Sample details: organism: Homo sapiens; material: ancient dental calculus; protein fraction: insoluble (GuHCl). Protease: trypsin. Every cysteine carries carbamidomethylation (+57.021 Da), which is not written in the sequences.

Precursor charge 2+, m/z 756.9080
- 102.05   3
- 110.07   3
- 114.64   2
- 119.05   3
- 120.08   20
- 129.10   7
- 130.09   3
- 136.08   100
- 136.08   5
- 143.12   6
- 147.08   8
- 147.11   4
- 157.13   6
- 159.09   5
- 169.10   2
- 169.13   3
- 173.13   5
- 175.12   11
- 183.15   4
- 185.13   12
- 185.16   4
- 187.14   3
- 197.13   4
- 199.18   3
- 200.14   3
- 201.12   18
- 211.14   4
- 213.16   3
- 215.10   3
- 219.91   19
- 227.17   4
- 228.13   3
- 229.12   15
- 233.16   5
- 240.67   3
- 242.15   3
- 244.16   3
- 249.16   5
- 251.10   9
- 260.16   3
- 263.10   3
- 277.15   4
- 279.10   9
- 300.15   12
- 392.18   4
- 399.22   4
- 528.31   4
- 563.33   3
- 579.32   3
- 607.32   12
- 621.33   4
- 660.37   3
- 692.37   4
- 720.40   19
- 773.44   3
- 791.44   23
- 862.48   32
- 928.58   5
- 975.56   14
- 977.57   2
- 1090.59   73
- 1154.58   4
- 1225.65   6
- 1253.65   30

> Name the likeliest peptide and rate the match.
DLAVAHIAALDYLAG
Confidence: secure, 99%

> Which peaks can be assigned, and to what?
110.07	imm. H
136.08	imm. Y
147.08	y2
157.13	internal-LA-CO
185.13	internal-LA
201.12	a2
229.12	b2
242.15	y3-H2O
249.16	internal-YL-CO
251.10	internal-DY-CO
260.16	y3
277.15	internal-YL
279.10	internal-DY
300.15	b3
392.18	internal-LDY
399.22	b4
579.32	a6
607.32	b6
720.40	b7
791.44	b8
862.48	b9
975.56	b10
1090.59	b11
1225.65	a12
1253.65	b12

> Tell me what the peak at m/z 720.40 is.
m/z 720.40, ion b7, the first 7 residues (DLAVAHI), charge 1+.

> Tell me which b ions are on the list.
b2, b3, b4, b6, b7, b8, b9, b10, b11 and b12.

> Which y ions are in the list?
y2 and y3.

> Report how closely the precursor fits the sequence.
The calculated m/z equals 756.9065; accordingly, the error equals +2.0 ppm.